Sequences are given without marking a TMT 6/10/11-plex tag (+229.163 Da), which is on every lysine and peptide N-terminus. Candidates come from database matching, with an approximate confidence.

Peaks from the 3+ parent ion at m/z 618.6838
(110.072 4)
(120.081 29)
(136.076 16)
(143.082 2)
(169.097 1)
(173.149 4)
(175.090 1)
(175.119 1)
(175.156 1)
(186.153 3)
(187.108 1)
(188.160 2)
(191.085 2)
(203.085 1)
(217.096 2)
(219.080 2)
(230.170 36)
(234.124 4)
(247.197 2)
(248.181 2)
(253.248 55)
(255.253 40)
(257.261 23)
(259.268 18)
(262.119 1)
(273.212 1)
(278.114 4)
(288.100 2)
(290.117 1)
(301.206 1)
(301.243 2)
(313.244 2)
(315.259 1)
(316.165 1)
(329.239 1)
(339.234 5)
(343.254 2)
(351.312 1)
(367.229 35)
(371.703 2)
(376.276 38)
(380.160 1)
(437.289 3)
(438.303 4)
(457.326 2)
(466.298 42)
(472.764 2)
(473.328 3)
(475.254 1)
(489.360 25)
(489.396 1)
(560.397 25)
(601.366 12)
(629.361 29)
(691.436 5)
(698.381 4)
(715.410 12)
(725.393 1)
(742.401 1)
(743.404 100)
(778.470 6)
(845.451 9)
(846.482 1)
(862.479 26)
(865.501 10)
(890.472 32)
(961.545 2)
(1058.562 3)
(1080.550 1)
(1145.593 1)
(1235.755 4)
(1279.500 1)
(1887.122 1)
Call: HVYNFVSSMALK
Probability correct: 99%
Could also be: none
Formula: C80[13C]8H138N18[15N]2O21S | Calculated monoisotopic mass: 1853.0275 Da | Precursor mass error: +1.1 ppm | Share of listed intensity explained: 71% | Bond coverage: 11 of 11 | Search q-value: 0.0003 | Observed mass: 1853.030 Da
Fragment matches: [(110.07, "imm H"), (120.08, "imm F"), (136.08, "imm Y"), (169.10, "int VS-H2O"), (175.09, "int MA-CO"), (187.11, "int VS"), (191.09, "int SM-CO"), (203.09, "int MA"), (219.08, "int SM"), (230.17, "intact tag"), (234.12, "int NF-CO"), (262.12, "int NF"), (278.11, "int YN"), (290.12, "int SMA"), (339.23, "a(1)"), (367.23, "b(1)"), (376.28, "y(1)"), (438.30, "a(2)"), (466.30, "b(2)"), (489.36, "y(2)"), (560.40, "y(3)"), (601.37, "a(3)"), (629.36, "b(3)"), (691.44, "y(4)"), (715.41, "a(4)"), (725.39, "b(4)-H2O"), (743.40, "b(4)"), (778.47, "y(5)"), (862.48, "a(5)"), (865.50, "y(6)"), (890.47, "b(5)"), (1058.56, "b(7)-H2O"), (1145.59, "b(8)-H2O")]

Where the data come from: Taxonomy: Lathyrus oleraceus subsp. oleraceus. The sample: material: seed protein isolate. Digestion was done with trypsin. Acquisition was done on Q Exactive.